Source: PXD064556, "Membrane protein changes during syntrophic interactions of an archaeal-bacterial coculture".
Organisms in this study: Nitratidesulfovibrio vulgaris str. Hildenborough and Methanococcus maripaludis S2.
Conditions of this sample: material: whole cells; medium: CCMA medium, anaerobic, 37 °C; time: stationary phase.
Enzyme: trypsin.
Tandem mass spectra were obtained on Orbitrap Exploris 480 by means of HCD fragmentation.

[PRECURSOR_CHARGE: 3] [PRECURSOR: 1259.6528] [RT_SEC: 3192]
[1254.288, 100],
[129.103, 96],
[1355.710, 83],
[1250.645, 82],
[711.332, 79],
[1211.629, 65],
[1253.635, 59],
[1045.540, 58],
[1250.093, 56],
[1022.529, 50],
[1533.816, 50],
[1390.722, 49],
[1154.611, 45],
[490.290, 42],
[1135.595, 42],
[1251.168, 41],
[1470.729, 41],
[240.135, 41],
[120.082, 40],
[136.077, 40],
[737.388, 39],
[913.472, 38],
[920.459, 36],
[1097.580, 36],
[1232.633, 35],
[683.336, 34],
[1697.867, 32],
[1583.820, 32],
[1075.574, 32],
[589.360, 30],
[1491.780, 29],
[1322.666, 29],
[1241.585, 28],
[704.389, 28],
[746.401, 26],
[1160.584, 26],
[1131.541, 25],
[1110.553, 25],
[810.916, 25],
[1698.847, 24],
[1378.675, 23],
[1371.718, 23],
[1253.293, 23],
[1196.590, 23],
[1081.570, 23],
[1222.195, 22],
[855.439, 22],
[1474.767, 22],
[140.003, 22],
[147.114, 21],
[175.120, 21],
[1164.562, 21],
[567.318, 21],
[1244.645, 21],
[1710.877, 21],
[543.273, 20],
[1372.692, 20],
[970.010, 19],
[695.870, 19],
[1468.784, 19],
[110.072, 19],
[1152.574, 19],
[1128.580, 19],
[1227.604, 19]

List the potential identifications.
MVSAANHPNIELITFAEIKNIDGYIGNFDVTLEK
How sure: 0.99
Alternative assignments: none

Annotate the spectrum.
110.072 H immonium, 120.082 F immonium, 129.103 y1-H2O, 136.077 Y immonium, 147.114 y1, 490.290 y4, 567.318 PNIEL internal, 589.360 y5, 683.336 a7, 695.870 b13++, 704.389 y6, 711.332 b7, 737.388 b14-H2O++, 746.401 b14++, 810.916 b15-H2O++, 855.439 b16++, 913.472 y16++, 970.010 y17++, 1022.529 y9, 1097.580 b20++, 1135.595 y10, 1164.562 b11, 1211.629 b22++, 1250.645 y22++, 1253.635 precursor-H2O+++, 1355.710 y12, 1371.718 y24++, 1372.692 b13-H2O, 1390.722 b13, 1470.729 y13, 1474.767 b14-NH3, 1491.780 b14, 1533.816 y27++, 1583.820 y14, 1697.867 y15

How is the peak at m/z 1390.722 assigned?
m/z 1390.722 is identified as b13, representing the first 13 residues (MVSAANHPNIELI), charge 1+.

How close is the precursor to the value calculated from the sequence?
The computed m/z is 1259.6450; the error is therefore +6.2 ppm.

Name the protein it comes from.
H(2)/formate:CoB-CoM heterodisulfide,ferredoxin reductase subunit A (hdrA, Q6LWL2, Methanococcus maripaludis), residues 203 to 236.

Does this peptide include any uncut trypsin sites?
It contains 1, located after K19.